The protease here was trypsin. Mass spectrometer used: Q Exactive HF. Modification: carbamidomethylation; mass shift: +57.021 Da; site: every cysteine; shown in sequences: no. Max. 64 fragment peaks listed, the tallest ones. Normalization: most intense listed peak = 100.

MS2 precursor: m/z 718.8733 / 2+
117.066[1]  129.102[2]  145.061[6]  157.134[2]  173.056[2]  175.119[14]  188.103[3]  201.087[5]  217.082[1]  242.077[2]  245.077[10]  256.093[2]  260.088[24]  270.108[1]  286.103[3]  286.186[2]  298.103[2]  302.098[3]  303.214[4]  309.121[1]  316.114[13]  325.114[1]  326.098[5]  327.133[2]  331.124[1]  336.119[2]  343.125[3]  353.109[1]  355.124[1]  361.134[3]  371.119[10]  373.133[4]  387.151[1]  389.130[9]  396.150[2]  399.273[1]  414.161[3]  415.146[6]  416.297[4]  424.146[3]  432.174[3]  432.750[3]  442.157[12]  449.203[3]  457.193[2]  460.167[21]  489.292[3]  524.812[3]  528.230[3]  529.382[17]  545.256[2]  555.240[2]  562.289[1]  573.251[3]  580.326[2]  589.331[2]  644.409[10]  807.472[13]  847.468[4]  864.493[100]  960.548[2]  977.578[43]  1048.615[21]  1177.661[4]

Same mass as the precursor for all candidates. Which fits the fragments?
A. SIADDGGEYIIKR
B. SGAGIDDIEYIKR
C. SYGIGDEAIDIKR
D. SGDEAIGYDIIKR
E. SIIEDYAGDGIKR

D. Matched b and y ion counts: 4 for A, 4 for B, 4 for C, 19 for D and 3 for E.

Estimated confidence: very strong, 99%
Identified fragments:
a2	117.066
b2	145.061
int. GD	173.056
y1	175.119
int. EA	201.087
int. DE-CO	217.082
b3-H2O	242.077
int. DE	245.077
b3	260.088
y2-NH3	286.186
int. DEA-H2O	298.103
int. GDE	302.098
y2	303.214
int. DEA	316.114
int. GYD	336.119
a4	361.134
b4-H2O	371.119
int. GDEA	373.133
b4	389.130
y3-NH3	399.273
y3	416.297
a5	432.174
y7 2+	432.750
b5-H2O	442.157
int. IGYD	449.203
b5	460.167
y8 2+	489.292
y9 2+	524.812
y4	529.382
a6	545.256
b6-H2O	555.240
b6	573.251
y10-H2O 2+	580.326
y10 2+	589.331
y5	644.409
y6	807.472
y7-NH3	847.468
y7	864.493
y8-NH3	960.548
y8	977.578
y9	1048.615
y10	1177.661